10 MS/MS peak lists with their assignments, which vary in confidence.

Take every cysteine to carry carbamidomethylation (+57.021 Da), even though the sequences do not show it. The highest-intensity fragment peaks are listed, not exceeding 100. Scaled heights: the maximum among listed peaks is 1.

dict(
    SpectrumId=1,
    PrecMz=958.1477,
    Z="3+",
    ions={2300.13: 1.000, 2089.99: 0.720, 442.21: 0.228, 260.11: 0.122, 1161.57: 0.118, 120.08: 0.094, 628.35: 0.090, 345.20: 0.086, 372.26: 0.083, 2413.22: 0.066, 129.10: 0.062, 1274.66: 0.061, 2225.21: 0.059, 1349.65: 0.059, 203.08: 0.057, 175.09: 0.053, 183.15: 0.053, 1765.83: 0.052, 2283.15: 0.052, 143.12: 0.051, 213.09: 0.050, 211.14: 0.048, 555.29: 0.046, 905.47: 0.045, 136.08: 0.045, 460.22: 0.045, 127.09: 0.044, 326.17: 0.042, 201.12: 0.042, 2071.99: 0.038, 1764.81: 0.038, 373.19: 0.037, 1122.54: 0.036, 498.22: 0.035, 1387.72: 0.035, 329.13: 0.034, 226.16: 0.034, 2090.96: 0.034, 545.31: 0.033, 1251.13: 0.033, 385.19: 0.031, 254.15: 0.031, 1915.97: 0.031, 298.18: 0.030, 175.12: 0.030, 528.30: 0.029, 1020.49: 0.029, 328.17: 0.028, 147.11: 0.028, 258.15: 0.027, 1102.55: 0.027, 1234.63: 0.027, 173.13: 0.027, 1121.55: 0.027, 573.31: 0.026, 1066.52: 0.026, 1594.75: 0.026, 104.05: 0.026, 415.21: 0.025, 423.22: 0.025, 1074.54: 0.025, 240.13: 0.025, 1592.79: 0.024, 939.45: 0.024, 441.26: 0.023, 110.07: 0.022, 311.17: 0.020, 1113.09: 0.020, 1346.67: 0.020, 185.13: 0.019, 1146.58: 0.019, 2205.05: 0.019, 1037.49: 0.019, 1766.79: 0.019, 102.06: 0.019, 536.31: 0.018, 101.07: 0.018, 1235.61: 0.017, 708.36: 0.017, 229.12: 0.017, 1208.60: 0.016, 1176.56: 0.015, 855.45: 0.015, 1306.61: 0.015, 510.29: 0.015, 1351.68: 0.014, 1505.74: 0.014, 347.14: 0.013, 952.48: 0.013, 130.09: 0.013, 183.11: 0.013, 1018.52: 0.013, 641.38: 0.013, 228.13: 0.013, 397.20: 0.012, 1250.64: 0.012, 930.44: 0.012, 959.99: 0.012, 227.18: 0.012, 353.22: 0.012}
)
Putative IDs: {"AMGISIPLPDIGDSGVDLTDEFQEPKK": "99%"}
PTMs: none
Elemental formula: C126H202N30O44S
Share of listed intensity explained: 72%
Precursor neutral mass: 2871.421 Da
Ions assigned:
2300.13  y21
2089.99  y19
442.21  b5-H2O
260.11  b3
120.08  Imm-F
345.20  a4
372.26  y3
2413.22  y22
129.10  y1-H2O
1349.65  y11
203.08  b2
175.09  a2
183.15  IP-CO internal
1765.83  y16 13C
213.09  PD internal
211.14  IP internal
555.29  b6-H2O
905.47  y7
460.22  b5
326.17  LPD internal
201.12  IS internal
2071.99  y19-H2O
1764.81  y16
373.19  b4
498.22  PDIGD internal
226.16  PK internal
545.31  a6
298.18  SIP internal
1020.49  y8
147.11  y1
258.15  GIS internal
1234.63  y10
173.13  IS-CO internal
1121.55  y9
573.31  b6
104.05  Imm-M
423.22  PLPD internal
240.13  GIS-H2O internal
1592.79  y14
939.45  y17++
102.06  Imm-E
536.31  PLPDI internal
101.07  Imm-Q
229.12  DI internal
1505.74  y13
952.48  precursor-NH3+++
130.09  y1-NH3
183.11  IS-H2O internal
1250.64  y23++

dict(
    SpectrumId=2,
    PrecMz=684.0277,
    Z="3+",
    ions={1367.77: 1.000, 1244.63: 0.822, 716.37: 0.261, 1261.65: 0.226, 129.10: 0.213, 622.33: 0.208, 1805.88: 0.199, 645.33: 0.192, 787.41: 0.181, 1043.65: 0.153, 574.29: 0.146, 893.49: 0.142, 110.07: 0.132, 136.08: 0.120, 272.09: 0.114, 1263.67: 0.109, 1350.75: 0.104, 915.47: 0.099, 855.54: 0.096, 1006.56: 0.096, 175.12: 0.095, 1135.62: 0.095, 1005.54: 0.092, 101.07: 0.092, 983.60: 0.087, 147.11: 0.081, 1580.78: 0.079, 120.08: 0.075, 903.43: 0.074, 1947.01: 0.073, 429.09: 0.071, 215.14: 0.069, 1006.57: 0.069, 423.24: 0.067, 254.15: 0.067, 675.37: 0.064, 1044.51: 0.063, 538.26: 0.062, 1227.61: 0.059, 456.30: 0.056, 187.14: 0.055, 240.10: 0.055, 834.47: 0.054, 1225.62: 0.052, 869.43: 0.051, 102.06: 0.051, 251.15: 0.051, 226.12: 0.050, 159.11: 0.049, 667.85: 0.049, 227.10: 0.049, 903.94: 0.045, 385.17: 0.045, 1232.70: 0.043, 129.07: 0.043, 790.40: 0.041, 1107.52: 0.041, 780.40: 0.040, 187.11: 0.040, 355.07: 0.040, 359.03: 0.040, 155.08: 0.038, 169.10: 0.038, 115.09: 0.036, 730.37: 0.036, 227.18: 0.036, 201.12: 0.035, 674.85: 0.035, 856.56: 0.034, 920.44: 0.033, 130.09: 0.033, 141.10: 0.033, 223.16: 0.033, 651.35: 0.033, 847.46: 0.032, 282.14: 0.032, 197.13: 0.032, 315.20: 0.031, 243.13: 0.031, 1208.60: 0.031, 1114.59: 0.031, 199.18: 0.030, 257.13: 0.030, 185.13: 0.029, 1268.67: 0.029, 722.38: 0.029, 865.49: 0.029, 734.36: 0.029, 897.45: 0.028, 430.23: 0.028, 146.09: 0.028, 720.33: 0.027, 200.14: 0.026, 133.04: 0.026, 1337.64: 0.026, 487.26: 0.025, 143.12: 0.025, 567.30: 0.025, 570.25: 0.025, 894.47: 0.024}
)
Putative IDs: {"AKHDSQLLLEQAAASTNPR": "99%"}
PTMs: none
Elemental formula: C86H144N28O30
Share of listed intensity explained: 24%
Precursor neutral mass: 2049.061 Da
Ions assigned:
716.37  y7
645.33  y6
787.41  y8
574.29  y5
893.49  b8
110.07  Imm-H
1263.67  b11
915.47  y9
175.12  y1
1135.62  b10
101.07  Imm-Q
1006.57  b9
1044.51  y10
102.06  Imm-E
667.85  b12++
780.40  b7
730.37  b14-NH3++
865.49  a8
897.45  y9-H2O
200.14  b2
487.26  y4

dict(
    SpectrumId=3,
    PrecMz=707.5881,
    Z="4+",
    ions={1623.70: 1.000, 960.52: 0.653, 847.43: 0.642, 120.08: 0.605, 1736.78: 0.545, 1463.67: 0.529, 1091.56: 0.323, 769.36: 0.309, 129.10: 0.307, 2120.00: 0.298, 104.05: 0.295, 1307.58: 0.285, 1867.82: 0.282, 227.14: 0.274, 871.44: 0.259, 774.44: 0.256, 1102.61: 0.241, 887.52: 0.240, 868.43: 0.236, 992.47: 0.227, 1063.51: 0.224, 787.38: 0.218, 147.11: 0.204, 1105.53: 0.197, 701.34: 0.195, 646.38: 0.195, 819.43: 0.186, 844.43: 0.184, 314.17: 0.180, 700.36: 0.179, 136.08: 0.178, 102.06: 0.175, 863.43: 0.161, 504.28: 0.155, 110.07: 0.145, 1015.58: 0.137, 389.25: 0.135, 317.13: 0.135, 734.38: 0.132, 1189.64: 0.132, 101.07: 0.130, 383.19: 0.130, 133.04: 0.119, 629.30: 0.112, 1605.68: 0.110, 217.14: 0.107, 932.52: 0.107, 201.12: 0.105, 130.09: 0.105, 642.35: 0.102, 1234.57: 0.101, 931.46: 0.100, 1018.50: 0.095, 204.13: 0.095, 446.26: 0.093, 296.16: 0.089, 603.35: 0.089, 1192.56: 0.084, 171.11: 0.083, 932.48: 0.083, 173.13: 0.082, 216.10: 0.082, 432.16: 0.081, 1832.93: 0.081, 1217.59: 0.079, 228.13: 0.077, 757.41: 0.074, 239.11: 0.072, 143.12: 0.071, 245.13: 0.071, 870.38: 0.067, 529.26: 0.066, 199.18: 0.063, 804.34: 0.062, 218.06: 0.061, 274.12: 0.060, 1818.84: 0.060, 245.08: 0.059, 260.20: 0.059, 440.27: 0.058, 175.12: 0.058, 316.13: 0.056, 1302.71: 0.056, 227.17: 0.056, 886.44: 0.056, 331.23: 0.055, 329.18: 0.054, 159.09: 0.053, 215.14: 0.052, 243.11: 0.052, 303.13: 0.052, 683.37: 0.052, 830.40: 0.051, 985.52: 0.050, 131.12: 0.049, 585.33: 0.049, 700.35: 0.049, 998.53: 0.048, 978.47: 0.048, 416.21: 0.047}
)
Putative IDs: {"LGGTKQDFLMLCGVDEAEEMVDGGKK": "99%"}
PTMs: only the fixed ones
Elemental formula: C119H195N31O42S3
Share of listed intensity explained: 58%
Precursor neutral mass: 2826.323 Da
Ions assigned:
1623.70  y15
960.52  b9
847.43  b8
120.08  Imm-F
1736.78  y16
1463.67  y14
1091.56  b10
129.10  y1-H2O
104.05  Imm-M
1307.58  y12
1867.82  y17
992.47  y9
1063.51  y10
147.11  y1
819.43  a8
700.36  b7
102.06  Imm-E
863.43  y8
504.28  y5
389.25  y4
317.13  CGV internal
734.38  y7
101.07  Imm-Q
133.04  Imm-C(cam)
1605.68  y15-H2O
217.14  LM-CO internal
932.52  a9
130.09  y1-NH3
603.35  y6
1192.56  y11
171.11  b2
216.10  GGT internal
432.16  CGVD internal
228.13  b3
143.12  a2
245.13  LM internal
218.06  CG internal
274.12  LC internal
1818.84  b17-NH3
245.08  DE internal
329.18  b4
830.40  b8-NH3
585.33  b6

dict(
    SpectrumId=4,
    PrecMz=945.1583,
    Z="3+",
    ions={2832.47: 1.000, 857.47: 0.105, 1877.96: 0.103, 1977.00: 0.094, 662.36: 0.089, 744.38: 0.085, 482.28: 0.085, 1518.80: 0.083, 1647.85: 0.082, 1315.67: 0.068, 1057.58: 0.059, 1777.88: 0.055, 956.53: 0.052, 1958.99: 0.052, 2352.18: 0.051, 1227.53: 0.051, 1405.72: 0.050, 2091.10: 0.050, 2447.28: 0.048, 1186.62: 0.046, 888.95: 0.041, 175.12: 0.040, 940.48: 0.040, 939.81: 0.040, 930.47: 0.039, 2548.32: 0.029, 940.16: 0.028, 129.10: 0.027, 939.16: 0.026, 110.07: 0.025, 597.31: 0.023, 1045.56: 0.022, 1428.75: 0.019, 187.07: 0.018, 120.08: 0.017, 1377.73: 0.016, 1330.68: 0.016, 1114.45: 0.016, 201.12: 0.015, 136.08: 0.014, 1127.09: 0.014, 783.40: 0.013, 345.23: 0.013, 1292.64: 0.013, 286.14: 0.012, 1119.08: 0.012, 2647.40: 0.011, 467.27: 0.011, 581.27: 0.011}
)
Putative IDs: {"GEVTGHKRPENSLLEETVLFDHAVR": "99%"}
PTMs: none
Elemental formula: C123H197N37O40
Share of listed intensity explained: 51%
Precursor neutral mass: 2832.453 Da
Ions assigned:
857.47  y7
1877.96  b17
1977.00  b18
744.38  y6
482.28  y4
1518.80  b14
1647.85  b15
1315.67  y11
1057.58  y9
956.53  y8
1958.99  b18-H2O
2352.18  b21
1405.72  b13
2447.28  y21
1186.62  y10
888.95  b16++
175.12  y1
930.47  b17-H2O++
2548.32  y22
939.16  precursor-H2O+++
110.07  Imm-H
597.31  y5
1045.56  b19++
1428.75  y12
187.07  b2
120.08  Imm-F
1377.73  a13
201.12  VT internal
1127.09  y19++
345.23  y3
1292.64  b12
286.14  b3
1119.08  b20++
2647.40  y23
581.27  b6

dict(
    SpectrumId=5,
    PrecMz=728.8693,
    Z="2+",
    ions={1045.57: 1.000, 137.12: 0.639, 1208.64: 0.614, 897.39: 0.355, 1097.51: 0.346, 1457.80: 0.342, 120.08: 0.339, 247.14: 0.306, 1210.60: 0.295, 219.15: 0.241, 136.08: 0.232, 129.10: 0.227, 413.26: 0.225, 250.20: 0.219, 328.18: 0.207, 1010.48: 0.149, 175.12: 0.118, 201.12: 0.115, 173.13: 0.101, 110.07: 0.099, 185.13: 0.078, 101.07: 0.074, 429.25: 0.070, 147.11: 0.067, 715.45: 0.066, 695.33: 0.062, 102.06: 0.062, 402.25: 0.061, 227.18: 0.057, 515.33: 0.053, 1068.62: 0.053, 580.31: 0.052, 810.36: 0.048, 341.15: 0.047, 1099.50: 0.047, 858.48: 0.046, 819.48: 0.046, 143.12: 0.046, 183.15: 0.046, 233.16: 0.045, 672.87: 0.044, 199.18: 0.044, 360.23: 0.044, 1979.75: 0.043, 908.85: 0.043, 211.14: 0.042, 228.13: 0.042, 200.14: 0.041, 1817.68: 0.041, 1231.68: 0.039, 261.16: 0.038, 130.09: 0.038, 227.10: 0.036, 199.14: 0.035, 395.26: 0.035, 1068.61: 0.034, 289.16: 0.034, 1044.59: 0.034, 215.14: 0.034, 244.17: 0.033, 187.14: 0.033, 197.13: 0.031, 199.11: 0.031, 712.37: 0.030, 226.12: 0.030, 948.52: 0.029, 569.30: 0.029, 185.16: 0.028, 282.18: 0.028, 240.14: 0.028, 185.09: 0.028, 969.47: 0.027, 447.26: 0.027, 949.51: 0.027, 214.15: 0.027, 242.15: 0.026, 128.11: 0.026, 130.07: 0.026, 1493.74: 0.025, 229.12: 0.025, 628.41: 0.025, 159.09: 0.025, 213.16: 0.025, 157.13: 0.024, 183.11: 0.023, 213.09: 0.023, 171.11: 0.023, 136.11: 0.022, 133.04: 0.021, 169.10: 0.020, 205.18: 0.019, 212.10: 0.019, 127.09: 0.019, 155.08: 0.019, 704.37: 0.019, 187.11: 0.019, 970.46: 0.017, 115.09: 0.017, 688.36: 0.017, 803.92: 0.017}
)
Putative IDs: {"VFLSISDDYLER": "99%"}
PTMs: none
Elemental formula: C66H101N15O22
Share of listed intensity explained: 30%
Precursor neutral mass: 1455.724 Da
Ions assigned:
897.39  y7
1097.51  y9
120.08  Imm-F
247.14  b2
1210.60  y10
219.15  a2
136.08  Imm-Y
1010.48  y8
175.12  y1
429.25  b4-H2O
695.33  y5
102.06  Imm-E
580.31  y4
810.36  y6
360.23  b3
447.26  b4

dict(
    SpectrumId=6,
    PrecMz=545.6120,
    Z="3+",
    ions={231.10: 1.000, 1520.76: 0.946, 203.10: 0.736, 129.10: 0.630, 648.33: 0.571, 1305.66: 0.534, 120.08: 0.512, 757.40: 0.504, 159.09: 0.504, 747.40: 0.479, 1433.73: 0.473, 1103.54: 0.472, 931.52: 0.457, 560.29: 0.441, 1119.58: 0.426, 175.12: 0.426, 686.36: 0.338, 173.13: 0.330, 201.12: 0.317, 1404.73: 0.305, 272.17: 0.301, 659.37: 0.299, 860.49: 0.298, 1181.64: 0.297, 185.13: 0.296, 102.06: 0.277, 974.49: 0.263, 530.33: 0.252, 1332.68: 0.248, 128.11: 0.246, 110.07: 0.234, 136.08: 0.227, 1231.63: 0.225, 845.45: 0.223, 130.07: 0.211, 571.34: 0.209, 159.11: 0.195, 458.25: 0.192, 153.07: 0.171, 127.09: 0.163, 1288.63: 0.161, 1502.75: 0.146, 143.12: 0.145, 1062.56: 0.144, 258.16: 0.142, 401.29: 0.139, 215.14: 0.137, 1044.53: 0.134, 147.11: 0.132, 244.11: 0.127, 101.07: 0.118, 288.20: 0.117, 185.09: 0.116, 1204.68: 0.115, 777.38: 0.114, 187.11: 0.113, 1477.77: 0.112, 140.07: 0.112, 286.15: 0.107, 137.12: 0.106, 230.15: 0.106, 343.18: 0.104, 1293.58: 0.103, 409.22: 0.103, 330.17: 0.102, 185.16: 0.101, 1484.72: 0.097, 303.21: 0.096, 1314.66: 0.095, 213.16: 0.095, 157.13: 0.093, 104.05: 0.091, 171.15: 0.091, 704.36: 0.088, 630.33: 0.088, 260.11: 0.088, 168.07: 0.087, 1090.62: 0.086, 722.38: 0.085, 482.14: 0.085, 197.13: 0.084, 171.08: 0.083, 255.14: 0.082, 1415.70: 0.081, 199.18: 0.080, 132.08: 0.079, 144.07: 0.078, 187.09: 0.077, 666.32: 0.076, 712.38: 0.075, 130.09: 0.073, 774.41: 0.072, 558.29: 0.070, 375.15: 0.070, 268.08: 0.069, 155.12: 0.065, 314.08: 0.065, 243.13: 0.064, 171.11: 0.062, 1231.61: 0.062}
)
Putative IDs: {"TEVWGMALVSEEKR": "99%"}
PTMs: none
Elemental formula: C71H115N19O23S
Share of listed intensity explained: 35%
Precursor neutral mass: 1633.814 Da
Ions assigned:
231.10  b2
203.10  a2
648.33  y5
1305.66  y11
159.09  Imm-W
747.40  y6
931.52  y8
560.29  y10++
1119.58  y10
175.12  y1
1404.73  y12
860.49  y7
102.06  Imm-E
1288.63  y11-NH3
1062.56  y9
343.18  VWG internal
330.17  b3
303.21  y2
104.05  Imm-M
260.11  GMA internal
375.15  WGM internal

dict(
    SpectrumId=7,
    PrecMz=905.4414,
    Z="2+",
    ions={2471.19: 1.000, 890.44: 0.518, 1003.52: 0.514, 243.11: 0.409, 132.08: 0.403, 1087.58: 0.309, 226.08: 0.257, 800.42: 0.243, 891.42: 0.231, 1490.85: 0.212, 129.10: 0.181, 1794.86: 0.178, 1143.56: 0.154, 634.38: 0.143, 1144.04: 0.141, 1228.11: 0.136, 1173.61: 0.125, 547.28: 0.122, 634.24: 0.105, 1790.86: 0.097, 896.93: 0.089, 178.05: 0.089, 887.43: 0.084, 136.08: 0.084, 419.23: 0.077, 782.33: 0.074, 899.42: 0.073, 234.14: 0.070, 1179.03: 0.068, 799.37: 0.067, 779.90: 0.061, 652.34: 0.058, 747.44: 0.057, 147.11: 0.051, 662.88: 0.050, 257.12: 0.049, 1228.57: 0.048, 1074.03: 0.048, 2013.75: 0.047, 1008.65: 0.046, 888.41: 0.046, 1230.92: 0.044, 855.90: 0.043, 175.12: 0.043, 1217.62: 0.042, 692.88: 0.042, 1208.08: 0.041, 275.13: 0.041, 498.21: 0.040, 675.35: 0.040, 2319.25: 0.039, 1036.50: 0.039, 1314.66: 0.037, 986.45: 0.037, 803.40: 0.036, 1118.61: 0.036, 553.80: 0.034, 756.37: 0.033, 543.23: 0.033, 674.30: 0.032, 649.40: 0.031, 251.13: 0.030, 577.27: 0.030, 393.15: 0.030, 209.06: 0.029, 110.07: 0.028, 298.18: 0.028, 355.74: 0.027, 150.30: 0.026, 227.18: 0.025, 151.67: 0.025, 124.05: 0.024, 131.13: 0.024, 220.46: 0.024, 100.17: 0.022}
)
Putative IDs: unassigned
Precursor neutral mass: 1808.868 Da

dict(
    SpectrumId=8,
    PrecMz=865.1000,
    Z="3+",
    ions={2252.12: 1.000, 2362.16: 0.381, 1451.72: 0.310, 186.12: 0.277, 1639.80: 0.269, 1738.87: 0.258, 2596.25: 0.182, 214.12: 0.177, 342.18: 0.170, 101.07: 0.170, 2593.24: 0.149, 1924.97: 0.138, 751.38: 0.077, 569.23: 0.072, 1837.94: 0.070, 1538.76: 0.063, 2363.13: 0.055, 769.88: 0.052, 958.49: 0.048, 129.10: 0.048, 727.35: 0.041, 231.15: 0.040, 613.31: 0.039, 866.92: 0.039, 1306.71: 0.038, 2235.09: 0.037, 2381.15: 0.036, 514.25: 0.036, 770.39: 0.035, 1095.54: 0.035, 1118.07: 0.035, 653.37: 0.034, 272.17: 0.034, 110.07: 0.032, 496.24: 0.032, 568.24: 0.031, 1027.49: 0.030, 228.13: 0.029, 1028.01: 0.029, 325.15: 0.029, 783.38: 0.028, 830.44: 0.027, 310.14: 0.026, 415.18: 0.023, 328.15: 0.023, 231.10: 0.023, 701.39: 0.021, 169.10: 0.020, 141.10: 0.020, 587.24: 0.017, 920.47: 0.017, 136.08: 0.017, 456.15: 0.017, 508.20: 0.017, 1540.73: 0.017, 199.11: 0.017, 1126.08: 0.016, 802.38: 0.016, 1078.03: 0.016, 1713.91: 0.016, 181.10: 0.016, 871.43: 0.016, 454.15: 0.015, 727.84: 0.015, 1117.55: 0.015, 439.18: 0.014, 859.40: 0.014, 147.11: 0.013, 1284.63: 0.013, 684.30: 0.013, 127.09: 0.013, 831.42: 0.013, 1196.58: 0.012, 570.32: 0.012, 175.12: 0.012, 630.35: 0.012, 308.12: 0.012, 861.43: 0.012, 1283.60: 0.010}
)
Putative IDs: {"NVQPTESVVTSPASTHQEASSALPR": "99%"}
PTMs: none
Elemental formula: C108H177N33O41
Share of listed intensity explained: 78%
Precursor neutral mass: 2592.278 Da
Ions assigned:
2252.12  y22
2362.16  y23-H2O
1451.72  y14
186.12  a2
1639.80  y16
1738.87  y17
214.12  b2
342.18  b3
101.07  Imm-Q
1924.97  y19
751.38  y22+++
1837.94  y18
1538.76  y15
2363.13  y23-NH3
769.88  y15++
958.49  y9
613.31  PTESVV internal
2235.09  y22-NH3
514.25  PTESV internal
1095.54  y10
1118.07  y22-NH3++
272.17  y2
110.07  Imm-H
1027.49  y20++
228.13  VQ internal
325.15  b3-NH3
830.44  y8
310.14  PTE-H2O internal
415.18  PTES internal
328.15  PTE internal
231.10  TE internal
701.39  y7
169.10  PA internal
141.10  PA-CO internal
199.11  PT internal
1078.03  y21++
181.10  PT-H2O internal
1117.55  y22-H2O++
1196.58  y11
175.12  y1
630.35  y6
861.43  y17-NH3++

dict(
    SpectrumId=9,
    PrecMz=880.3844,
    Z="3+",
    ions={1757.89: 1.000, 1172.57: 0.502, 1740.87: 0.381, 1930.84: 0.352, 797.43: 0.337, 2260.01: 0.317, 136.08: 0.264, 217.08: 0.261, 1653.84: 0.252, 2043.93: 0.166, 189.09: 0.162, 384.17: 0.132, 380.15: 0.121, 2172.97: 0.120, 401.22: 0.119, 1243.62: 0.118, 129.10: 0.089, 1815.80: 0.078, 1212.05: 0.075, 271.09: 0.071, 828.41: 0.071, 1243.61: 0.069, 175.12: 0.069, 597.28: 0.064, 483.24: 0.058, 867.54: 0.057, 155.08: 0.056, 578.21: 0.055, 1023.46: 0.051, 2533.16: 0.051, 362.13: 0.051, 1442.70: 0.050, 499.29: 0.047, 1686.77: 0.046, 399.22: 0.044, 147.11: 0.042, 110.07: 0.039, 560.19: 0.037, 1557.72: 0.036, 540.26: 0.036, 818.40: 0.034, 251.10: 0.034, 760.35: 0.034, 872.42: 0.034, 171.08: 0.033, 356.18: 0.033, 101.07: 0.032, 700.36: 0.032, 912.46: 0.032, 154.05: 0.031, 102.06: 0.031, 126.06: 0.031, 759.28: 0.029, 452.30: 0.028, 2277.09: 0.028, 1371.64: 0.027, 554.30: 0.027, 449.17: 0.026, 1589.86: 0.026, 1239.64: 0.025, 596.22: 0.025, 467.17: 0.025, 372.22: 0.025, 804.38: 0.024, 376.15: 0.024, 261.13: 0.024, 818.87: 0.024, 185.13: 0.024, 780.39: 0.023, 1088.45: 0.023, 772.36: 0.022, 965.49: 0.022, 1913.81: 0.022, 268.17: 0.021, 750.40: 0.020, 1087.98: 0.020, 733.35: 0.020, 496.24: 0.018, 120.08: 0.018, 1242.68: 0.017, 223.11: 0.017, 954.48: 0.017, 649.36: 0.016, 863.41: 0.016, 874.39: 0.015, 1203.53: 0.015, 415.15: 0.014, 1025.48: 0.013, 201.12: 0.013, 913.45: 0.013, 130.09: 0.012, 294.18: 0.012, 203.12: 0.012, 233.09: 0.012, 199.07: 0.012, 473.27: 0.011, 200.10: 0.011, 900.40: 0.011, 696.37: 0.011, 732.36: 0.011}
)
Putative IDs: {"SEYSEIDEEDAQAPYDPNGKPER": "99%"}
PTMs: none
Elemental formula: C111H163N29O46
Share of listed intensity explained: 50%
Precursor neutral mass: 2638.131 Da
Ions assigned:
1172.57  y10
1930.84  y17
797.43  y7
2260.01  y20
136.08  Imm-Y
217.08  b2
2043.93  y18
189.09  a2
380.15  b3
2172.97  y19
401.22  y3
1815.80  y16
1212.05  y21++
1243.61  y11
175.12  y1
578.21  b5-H2O
362.13  b3-H2O
1442.70  y13
1686.77  y15
399.22  y7++
1557.72  y14
251.10  YS internal
101.07  Imm-Q
912.46  y8
102.06  Imm-E
449.17  b4-H2O
596.22  b5
467.17  b4
376.15  PYD internal
261.13  PY internal
1913.81  y17-NH3
223.11  YS-CO internal
1203.53  y21-NH3++
233.09  YS-H2O internal
199.07  b2-H2O
200.10  AQ internal

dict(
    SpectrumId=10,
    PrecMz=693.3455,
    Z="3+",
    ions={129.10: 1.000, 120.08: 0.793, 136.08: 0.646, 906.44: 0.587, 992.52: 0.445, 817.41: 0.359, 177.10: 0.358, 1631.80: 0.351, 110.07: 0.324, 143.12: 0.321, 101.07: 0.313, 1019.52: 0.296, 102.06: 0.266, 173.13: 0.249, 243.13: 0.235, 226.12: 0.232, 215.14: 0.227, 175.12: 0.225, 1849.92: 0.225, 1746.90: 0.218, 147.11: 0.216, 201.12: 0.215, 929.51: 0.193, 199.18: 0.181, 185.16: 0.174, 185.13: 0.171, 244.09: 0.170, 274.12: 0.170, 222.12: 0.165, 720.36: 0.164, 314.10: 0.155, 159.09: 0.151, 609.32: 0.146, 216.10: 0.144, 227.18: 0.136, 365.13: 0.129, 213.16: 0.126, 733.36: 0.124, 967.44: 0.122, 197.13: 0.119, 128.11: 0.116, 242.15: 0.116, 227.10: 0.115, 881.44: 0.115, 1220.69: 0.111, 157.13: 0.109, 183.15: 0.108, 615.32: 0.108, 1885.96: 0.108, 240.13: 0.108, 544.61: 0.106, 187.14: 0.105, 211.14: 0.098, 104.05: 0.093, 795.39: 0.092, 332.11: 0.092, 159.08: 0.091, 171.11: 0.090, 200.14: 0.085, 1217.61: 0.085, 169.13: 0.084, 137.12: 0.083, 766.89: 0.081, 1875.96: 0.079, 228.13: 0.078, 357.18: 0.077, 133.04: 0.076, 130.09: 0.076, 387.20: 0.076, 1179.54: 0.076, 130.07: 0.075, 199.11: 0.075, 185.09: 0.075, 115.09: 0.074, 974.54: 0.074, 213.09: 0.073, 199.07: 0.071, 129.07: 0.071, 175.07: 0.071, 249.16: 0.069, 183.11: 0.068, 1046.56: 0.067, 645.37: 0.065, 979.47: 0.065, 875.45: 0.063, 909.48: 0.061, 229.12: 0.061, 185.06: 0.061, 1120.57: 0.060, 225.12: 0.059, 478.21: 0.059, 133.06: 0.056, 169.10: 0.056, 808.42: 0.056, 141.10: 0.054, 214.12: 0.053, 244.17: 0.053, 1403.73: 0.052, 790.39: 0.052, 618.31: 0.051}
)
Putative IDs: {"DSELTEEDITTILERGEK": "90%"}
PTMs: none
Elemental formula: C86H144N22O37
Share of listed intensity explained: 19%
Precursor neutral mass: 2077.015 Da
Ions assigned:
129.10  y1-H2O
817.41  y14++
102.06  Imm-E
1746.90  y15
147.11  y1
314.10  b3-H2O
332.11  b3
766.89  y13++
1875.96  y16
130.09  y1-NH3
130.07  y2-NH3++
175.07  a2
1046.56  y9
185.06  b2-H2O
808.42  y14-H2O++
1403.73  y12
618.31  y5

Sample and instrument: The sample is from Gallus gallus. The study compares the protein composition of mitotic chromosome scaffolds from chicken cells with the condensin subunit SMC2 switched on or off. It uses SILAC labelling so that both conditions are mixed and quantified within the same runs. Proteolysis was carried out with trypsin. Instrument of acquisition: LTQ Orbitrap Velos.